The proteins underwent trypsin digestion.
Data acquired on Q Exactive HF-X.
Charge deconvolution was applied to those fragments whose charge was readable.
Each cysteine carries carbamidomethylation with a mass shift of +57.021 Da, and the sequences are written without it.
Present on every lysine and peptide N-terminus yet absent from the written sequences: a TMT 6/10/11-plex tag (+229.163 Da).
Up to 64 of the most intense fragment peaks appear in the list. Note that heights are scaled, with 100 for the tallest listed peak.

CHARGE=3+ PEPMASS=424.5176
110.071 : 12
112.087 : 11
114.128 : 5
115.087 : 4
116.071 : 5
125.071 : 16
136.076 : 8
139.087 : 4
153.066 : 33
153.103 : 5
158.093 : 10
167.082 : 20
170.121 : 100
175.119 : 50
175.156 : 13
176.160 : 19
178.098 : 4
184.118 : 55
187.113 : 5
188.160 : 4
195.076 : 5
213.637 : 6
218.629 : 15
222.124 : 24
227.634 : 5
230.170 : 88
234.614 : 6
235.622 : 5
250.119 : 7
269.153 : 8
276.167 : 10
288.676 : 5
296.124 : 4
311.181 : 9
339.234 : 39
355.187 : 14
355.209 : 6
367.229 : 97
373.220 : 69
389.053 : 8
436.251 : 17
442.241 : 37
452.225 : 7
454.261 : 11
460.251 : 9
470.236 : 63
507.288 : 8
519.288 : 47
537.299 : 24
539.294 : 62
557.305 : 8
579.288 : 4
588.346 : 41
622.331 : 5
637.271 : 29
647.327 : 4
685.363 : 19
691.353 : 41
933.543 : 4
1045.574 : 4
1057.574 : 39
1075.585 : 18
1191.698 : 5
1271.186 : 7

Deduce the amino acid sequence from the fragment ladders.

Precursor m/z 424.5176, charge 3+, neutral mass 1270.531 Da.

Reading from the C-terminal end, the y series starts at water plus a proton (19.018):
y1 175.119: +156.101 = R
y2 276.167: +101.048 = T
y3 373.220: +97.053 = P
y? 637.271: +264.051 = an open gap
Between the last y ion and the whole peptide (MH+): 634.27 = an open gap

b series, N-terminal end first, starting from the mass of a proton (1.007):
b1 367.229: +366.222 = H with the terminal +229.16
b2 454.261: +87.032 = S

Joining the ladders at b 454.261 and y 637.271: 181.01 = T(+79.97)

Result: HST[Phospho][gap 264.051]PTR, incomplete where a mass is shown.

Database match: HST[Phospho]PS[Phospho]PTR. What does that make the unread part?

264.051 = PS[Phospho] (calculated 264.051)
Whole peptide: calculated 1270.531 Da, measured 1270.531.

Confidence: fairly confident
Could also be: HS[Phospho]TPS[Phospho]PTR	doubtful
Matched peaks, assuming the first: immonium H 110.07, immonium R-NH3 112.09, y1-NH3 158.09, y1 175.12, b1(2+) 184.12, y3(2+) 187.11, b2-H2O(2+) 218.63, b2(2+) 227.63, whole tag 230.17, b3-H3PO4(2+) 269.15, y2 276.17, a1 339.23, y3-H2O 355.21, b1 367.23, y3 373.22, b2-H2O 436.25, y4-H3PO4 442.24, b2 454.26, b3-H3PO4 537.30, y5-H3PO4 539.29, y5 637.27